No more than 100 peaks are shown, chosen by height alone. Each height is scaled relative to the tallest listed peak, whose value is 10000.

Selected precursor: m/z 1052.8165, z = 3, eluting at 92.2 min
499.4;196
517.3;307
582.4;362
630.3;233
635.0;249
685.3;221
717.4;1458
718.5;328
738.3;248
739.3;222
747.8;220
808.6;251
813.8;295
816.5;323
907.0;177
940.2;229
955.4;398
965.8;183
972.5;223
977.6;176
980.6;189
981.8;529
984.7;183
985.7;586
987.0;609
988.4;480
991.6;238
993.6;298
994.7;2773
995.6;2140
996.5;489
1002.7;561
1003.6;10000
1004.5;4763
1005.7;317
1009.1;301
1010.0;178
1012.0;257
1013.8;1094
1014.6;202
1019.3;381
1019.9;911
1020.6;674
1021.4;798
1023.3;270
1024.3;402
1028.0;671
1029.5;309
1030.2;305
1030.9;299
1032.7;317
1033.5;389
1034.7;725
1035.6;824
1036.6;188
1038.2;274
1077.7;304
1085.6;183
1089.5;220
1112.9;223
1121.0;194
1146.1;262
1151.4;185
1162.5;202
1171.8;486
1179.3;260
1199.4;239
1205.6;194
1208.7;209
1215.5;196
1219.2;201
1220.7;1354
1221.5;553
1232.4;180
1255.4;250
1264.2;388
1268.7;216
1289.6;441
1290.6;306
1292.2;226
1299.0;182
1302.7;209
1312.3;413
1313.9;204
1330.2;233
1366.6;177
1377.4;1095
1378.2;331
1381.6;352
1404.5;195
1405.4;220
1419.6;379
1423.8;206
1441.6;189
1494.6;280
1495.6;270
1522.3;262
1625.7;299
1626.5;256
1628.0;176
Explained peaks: 517.3 [y4] | 630.3 [y5] | 717.4 [y6] | 718.5 [y6 isotope] | 816.5 [y7] | 994.7 [y18-H2O++] | 1003.6 [y18++] | 1208.7 [y21++] | 1220.7 [b22++] | 1289.6 [y12] | 1290.6 [y12 isotope] | 1377.4 [b25++] | 1381.6 [b12] | 1494.6 [b13] | 1495.6 [b13 isotope] | 1625.7 [b14] | 1626.5 [b14 isotope]
Possible peptides:
- SQAIVNQNS[+79.9663]ETELMLEGDDDAVSLLQEK (low, 45%)
- S[+79.9663]QAIVNQNSETELMLEGDDDAVSLLQEK (very low, 35%)
- SQAIVNQNSET[+79.9663]ELMLEGDDDAVSLLQEK (very low, 15%)

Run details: The biological source of the sample is Mus musculus. Sample conditions: material: hippocampus; time: 9 months of age; extract: TiO2-enriched phosphopeptides. Digestion: trypsin. Instrument: LTQ Orbitrap Elite (fragmentation by CID). Fragment tolerance: 0.5 m/z.